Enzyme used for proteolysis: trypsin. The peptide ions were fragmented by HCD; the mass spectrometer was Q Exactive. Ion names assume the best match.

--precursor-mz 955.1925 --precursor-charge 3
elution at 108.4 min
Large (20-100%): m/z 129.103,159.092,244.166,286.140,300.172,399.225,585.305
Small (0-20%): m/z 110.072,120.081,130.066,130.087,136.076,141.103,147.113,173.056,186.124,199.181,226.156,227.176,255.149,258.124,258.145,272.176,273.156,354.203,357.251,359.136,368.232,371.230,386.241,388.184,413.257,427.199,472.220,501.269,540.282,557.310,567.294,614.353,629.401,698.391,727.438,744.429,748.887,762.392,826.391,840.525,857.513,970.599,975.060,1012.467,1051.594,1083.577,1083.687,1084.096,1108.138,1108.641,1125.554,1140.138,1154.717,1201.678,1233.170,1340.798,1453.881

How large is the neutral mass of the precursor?
Using (m/z − 1.00728) × 3, the mass is 2862.556 Da.

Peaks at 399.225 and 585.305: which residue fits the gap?
That is a gap of 186.080, so it matches tryptophan (W) (residue mass 186.079).

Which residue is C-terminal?
K, lysine.

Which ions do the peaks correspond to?
y1 147.113, y2 244.166, y3 357.251, y6 629.401, y7 744.429, y8 857.513, y9 970.599, y10 1083.687, y11 1154.717, y12 1340.798, y13 1453.881, y21++ 1140.138, y22++ 1233.170, b2 173.056, b3 286.140, b4 399.225, b5 585.305, b6 698.391, b14++ 762.392, y1-H2O 129.103, y1-NH3 130.087, y2-H2O 226.156, y21-CH4SO++ 1108.138, b5-H2O 567.294, a3 258.145, a4 371.230, a5 557.310, internal GK 186.124, internal IL-CO 199.181, internal IL 227.176, internal WA 258.124, internal LW-CO 272.176, internal SGK 273.156, internal LW 300.172, internal SGKL 386.241, internal DSGK 388.184, internal ILW 413.257, immonium H 110.072, immonium W 159.092, y21-CH4SO++ iso1 1108.641

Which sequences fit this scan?
GDILWIAM[Oxidation]AGTHQIWALLLDSGKLPK (99%)

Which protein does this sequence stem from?
NHL repeat-containing protein 2 (NHLRC2, Q8NBF2), residues 353 to 378.

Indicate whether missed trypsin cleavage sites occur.
1, after K23.

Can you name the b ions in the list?
b2, b3, b4, b5, b6 and b14.

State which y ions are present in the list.
y1, y2, y3, y6, y7, y8, y9, y10, y11, y12, y13, y21 and y22.